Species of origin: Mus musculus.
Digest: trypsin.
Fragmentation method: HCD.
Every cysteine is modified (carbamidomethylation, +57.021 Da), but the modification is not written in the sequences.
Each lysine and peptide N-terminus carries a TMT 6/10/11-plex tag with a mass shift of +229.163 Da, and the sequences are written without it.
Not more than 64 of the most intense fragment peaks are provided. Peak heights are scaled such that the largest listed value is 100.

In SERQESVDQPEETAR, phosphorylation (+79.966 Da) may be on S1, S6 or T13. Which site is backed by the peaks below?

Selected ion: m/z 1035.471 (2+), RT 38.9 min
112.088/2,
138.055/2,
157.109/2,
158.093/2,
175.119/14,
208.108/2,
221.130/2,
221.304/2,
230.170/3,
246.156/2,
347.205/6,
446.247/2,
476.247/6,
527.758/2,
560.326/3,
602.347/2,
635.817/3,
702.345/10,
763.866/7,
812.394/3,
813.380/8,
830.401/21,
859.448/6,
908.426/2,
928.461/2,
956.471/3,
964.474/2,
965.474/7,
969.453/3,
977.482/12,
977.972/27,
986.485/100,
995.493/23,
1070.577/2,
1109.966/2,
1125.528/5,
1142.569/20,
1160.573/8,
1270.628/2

The signal assigned to b2 at 446.247, b3 at 602.347 and b5 at 859.448 is compatible with S6 and not with S1. y3 at 347.205, y6 at 702.345 and y7 at 830.401 can be explained by S6 but not by T13. The peptide is SERQES(ph)VDQPEETAR, with the modification on S6.

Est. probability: 99%
What each peak is: 112.088 = R-NH3 immonium; 157.109 = y1-H2O; 158.093 = y1-NH3; 175.119 = y1; 230.170 = tag ion; 246.156 = y2; 347.205 = y3; 446.247 = b2; 476.247 = y4; 602.347 = b3; 635.817 = b9-H3PO4++; 702.345 = y6; 763.866 = y13-H3PO4++; 812.394 = y7-H2O; 813.380 = y7-NH3; 830.401 = y7; 859.448 = b5; 986.485 = precursor-H3PO4++; 1142.569 = b8-H3PO4; 1270.628 = b9-H3PO4